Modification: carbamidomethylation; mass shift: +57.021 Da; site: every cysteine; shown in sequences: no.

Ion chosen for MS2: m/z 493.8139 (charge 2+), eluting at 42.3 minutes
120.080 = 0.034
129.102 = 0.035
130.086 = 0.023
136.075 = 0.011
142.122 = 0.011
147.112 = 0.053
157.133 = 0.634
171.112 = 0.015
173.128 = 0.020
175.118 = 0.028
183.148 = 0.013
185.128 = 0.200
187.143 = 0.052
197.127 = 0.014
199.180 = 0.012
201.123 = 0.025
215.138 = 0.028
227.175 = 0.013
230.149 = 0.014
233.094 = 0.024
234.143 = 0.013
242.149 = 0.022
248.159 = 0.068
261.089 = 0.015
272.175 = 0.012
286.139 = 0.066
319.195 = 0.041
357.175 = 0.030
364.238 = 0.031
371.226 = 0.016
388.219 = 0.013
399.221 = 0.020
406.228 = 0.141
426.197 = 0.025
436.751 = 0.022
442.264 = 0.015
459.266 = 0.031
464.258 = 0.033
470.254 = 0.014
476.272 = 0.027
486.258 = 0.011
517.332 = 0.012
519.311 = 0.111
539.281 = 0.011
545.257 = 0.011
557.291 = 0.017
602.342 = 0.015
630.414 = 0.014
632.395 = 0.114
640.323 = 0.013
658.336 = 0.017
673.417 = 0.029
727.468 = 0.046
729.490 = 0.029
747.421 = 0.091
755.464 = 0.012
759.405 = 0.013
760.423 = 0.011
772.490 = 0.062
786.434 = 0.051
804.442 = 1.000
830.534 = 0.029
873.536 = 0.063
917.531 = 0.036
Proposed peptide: ITVEK[Carbamyl]IIK (low)
Assigned peaks:
147.112 y1+
673.417 y5+
772.490 y6+
873.536 y7+
215.138 b2+
129.102 y1-H2O+
130.086 y1-NH3+
755.464 y6-NH3+
197.127 b2-H2O+
187.143 a2+

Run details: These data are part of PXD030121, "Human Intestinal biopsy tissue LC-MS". Derived from Homo sapiens. The enzyme used for digestion was trypsin. Peptides were fragmented with HCD and the spectra were recorded on Orbitrap Exploris 480.